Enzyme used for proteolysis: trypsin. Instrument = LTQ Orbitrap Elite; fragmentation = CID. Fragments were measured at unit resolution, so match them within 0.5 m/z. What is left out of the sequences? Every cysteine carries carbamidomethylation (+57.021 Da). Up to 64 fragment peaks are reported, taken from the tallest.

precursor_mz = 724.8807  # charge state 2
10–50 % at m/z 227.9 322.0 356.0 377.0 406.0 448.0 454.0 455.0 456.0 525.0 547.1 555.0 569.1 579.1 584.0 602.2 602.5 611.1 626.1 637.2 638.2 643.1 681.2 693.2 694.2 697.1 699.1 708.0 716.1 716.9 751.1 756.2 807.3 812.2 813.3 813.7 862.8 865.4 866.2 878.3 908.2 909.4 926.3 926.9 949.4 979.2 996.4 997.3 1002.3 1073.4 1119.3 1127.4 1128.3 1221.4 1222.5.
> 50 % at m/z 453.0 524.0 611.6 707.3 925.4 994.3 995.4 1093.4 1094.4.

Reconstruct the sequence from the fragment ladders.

The 2+ precursor at m/z 724.8807 corresponds to a neutral mass of 1447.747 Da.

Starting from water plus a proton (19.018), the y series reads from the C-terminus:
y2 322.0: +303.0 = maybe F + R, or M(+15.99) + R; order not shown
y3 453.0: +131.0 = M
y4 524.0: +71.0 = A
y5 637.2: +113.2 = L/I
y7 865.4: +228.2 = maybe D + L/I, or E + V, or M + P, or N + N; order not shown
y8 994.3: +128.9 = E
y9 1093.4: +99.1 = V
y10 1221.4: +128.0 = K/Q
Interval from the last y ion to the full peptide (MH+): 227.4 = maybe A + R, or K/Q + V, or L/I + N; order not shown

b series, N-terminal end first, starting from the mass of a proton (1.007):
b2 227.9: +226.9 = maybe A + R, or K/Q + V, or L/I + N; order not shown
b3 356.0: +128.1 = K/Q
b4 455.0: +99.0 = V
b5 584.0: +129.0 = E
b6 699.1: +115.1 = D
b7 812.2: +113.1 = L/I
b8 925.4: +113.2 = L/I
b10 1127.4: +202.0 = maybe A + M, or D + S, or T + T; order not shown
Difference between MH+ less water and the last b ion: 303.3 = maybe F + R, or M(+15.99) + R; order not shown

So far the sequence reads {226.9}(K/Q)VEDLLAM{303.0}, with masses in place of the unread parts. L stands for leucine or isoleucine, which have the same mass.

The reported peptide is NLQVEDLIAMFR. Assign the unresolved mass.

226.9 = NL (calculated 227.127)
303.0 = FR (calculated 303.170)
Calculated mass 1447.749 Da; observed 1447.747 Da.

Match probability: 99%
Marked peaks:
- 524.0: y4
- 1093.4: y9
- 1094.4: y9 iso1
- 611.6: y10^2
- 453.0: y3
- 925.4: b8
- 994.3: y8
- 865.4: y7
- 637.2: y5
- 356.0: b3
- 525.0: y4 iso1
- 455.0: b4
- 1221.4: y10
- 322.0: y2
- 926.3: b8 iso1
- 1127.4: b10
- 454.0: y3 iso1
- 908.2: b8-17
- 979.2: b9-17
- 866.2: y7 iso1
- 681.2: b6-18
- 812.2: b7
- 547.1: y9^2
- 699.1: b6
- 584.0: b5
- 456.0: b4 iso1
- 227.9: b2